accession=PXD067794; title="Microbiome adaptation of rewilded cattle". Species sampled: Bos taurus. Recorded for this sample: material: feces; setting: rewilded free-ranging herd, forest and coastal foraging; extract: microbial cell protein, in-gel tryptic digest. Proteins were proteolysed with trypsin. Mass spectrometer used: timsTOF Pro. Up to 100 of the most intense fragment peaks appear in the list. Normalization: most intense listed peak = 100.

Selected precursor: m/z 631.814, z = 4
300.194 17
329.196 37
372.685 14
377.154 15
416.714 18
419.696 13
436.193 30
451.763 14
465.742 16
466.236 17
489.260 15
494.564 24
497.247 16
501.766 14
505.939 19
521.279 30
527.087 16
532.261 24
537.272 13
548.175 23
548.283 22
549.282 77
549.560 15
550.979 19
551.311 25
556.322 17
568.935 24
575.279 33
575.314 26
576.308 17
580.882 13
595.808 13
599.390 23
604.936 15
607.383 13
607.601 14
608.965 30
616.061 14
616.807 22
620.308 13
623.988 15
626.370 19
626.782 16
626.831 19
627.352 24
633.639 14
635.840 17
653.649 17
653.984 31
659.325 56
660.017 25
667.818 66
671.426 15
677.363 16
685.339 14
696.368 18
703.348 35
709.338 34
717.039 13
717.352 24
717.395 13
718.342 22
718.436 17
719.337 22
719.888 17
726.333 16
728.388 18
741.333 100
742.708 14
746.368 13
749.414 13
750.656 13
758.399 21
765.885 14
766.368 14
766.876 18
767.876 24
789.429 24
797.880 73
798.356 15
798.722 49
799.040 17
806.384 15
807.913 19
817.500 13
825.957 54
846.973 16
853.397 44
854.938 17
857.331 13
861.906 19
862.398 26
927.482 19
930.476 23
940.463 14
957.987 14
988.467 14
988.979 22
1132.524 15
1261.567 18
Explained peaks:
- 789.429: y7
- 537.272: y9^2
- 667.818: y12^2
- 741.333: y13^2
- 494.564: y13^3
- 797.880: y14^2
- 532.261: y14^3
- 861.906: y15^2
- 988.467: y18^2
- 659.325: y18^3
- 436.193: b4
- 549.282: b5
- 703.348: b7
- 930.476: b9
- 465.742: b9^2
- 595.808: b11^2
- 726.333: b14^2
- 709.338: y13-CH4SO^2
- 853.397: y15-NH3^2
- 685.339: b7-H2O
- 521.279: a5
Call: SHNPIPGVQLM[Oxidation]GM[Oxidation]GFHFLAGEPR
Estimated confidence: 0.90
Modified residues: oxidation on M11 and oxidation on M13; Formula: C112H170N32O31S2; Monoisotopic mass: 2523.2151 Da; Residues the ladder does not order: S1-P4, P6-G7, G12-G14, F15-H16, F17-R23